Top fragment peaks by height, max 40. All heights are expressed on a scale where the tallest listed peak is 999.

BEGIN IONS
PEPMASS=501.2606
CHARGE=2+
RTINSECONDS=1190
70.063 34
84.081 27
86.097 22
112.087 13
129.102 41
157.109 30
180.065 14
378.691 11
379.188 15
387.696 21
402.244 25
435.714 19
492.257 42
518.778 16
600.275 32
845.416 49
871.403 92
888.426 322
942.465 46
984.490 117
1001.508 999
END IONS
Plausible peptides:
- RPSSGDRNL (good)
Modified residues: none
Chemical formula: C39H68N16O15
Error: +1.6 ppm
Bonds covered: 4 of 8
From protein: MAP3K12-binding inhibitory protein 1 (MBIP, Q9NS73)
Protein's organism: Homo sapiens
Measured neutral mass: 1000.507 Da
Fragment ions:
ion	m/z
L/I immonium	86.097
R-NH3 immonium	112.087
b7 2+	378.691
y3	402.244
b8 2+	435.714
prec-H2O 2+	492.257
b6	600.275
y8	845.416
prec	1001.508

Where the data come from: organism=Homo sapiens. Experimental condition: extract: MHC class I immunoprecipitated peptides. Peptides analyzed as is, no protease digest. Instrument = orbitrap.